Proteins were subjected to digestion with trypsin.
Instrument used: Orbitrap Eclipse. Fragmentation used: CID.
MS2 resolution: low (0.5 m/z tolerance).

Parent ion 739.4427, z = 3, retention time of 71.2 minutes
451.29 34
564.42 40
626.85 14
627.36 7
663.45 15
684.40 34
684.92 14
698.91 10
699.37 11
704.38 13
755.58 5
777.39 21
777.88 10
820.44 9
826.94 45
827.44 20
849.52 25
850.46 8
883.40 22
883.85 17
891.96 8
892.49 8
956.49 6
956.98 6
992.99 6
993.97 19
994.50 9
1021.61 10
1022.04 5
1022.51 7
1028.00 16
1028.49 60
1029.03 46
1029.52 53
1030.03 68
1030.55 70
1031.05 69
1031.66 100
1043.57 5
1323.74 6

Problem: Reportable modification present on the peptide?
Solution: Yes. Modification list: a TMTpro tag on the N-terminus, carbamidomethylation on C2, a TMTpro tag on K5 and a TMTpro tag on K11.

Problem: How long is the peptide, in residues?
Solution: 11 residues in total.

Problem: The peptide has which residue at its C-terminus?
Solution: Lysine, symbol K.

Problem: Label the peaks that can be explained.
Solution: y1+ +K[+304.2071] at 451.29 | y2+ +L at 564.42 | y3+ +V at 663.45 | y5+ +DA at 849.52 | y7++ +K[+304.2071]D at 699.37 | y8++ +I at 755.58 | y10++ +C[+57.0215]L at 892.49 | b4+ at 820.44 | b5++ +K[+304.2071] at 626.85 | b6++ +D at 684.40 | b8++ +DA at 777.39 | b9++ +V at 826.94 | b10++ or y10-NH3++ at 883.85 | y5+ iso1 at 850.46

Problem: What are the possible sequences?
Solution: [+304.2071]-EC[+57.0215]LIK[+304.2071]DDAVLK[+304.2071] [99%]

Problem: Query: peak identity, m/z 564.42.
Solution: m/z 564.42 is y2+: the last 2 residues (LK), charge 1+.

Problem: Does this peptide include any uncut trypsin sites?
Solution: 1 skipped, after K5.

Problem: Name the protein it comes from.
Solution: Glutathione hydrolase proenzyme (KY5_6696, A0A291QJS0), residues 355 to 365.